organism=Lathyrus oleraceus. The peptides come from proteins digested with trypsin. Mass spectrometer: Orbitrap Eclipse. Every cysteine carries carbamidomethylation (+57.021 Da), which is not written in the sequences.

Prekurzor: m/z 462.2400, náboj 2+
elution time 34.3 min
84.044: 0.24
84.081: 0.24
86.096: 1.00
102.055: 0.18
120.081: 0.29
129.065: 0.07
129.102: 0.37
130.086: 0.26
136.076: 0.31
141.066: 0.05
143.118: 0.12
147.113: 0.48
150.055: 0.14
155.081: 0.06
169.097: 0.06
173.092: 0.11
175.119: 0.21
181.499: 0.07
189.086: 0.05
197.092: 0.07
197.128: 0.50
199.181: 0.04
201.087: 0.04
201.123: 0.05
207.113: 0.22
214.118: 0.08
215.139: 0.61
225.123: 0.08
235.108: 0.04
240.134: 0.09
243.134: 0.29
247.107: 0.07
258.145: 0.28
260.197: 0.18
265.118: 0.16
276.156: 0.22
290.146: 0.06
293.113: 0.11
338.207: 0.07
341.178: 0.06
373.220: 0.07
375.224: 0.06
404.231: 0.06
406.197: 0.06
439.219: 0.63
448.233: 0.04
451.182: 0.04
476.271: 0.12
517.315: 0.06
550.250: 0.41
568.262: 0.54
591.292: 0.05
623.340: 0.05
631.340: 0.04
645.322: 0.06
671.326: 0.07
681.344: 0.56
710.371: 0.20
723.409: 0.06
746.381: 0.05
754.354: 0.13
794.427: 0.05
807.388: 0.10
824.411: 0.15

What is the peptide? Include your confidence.
ELLEYEK
Confidence in the match: almost certain

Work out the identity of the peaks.
147.113 y1 | 276.156 y2 | 439.219 y3 | 568.262 y4 | 681.344 y5 | 341.178 y5²⁺ | 794.427 y6 | 243.134 b2 | 129.102 y1-H2O | 130.086 y1-NH3 | 258.145 y2-H2O | 550.250 y4-H2O | 225.123 b2-H2O | 338.207 b3-H2O | 102.055 a1 | 215.139 a2 | 265.118 int EY-CO | 293.113 int EY | 406.197 int LEY | 84.044 immonium E-H2O | 84.081 immonium K-NH3 | 86.096 immonium L/I | 136.076 immonium Y

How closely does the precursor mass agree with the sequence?
We calculate m/z 462.2397, so the error is +0.7 ppm.